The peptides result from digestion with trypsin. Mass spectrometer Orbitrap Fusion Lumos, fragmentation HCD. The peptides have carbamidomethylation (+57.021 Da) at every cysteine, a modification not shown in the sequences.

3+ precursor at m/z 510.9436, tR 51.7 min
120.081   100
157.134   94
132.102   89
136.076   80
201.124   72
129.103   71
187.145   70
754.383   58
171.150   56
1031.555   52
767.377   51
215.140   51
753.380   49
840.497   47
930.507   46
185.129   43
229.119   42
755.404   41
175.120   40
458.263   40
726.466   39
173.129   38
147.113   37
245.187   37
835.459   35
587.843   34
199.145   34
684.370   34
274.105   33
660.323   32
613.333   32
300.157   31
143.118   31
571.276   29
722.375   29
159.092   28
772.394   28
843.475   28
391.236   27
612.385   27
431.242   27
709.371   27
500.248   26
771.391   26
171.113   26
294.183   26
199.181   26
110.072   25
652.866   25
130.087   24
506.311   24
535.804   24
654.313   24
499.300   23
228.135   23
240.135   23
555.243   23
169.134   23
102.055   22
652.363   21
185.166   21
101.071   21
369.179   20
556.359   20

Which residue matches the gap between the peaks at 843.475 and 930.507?
They sit 87.032 apart, and that matches serine (S) (residue mass 87.032).

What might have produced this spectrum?
IGDTLTSGELLHFK, almost certain, 99%

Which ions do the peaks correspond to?
mz,ion
102.055,immonium E
110.072,immonium H
120.081,immonium F
129.103,y1-H2O
130.087,y1-NH3
143.118,a2
147.113,y1
171.113,b2
294.183,y2
369.179,b4-H2O
431.242,y3
709.371,y13(2+)
843.475,y7
930.507,y8
1031.555,y9

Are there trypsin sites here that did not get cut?
None present.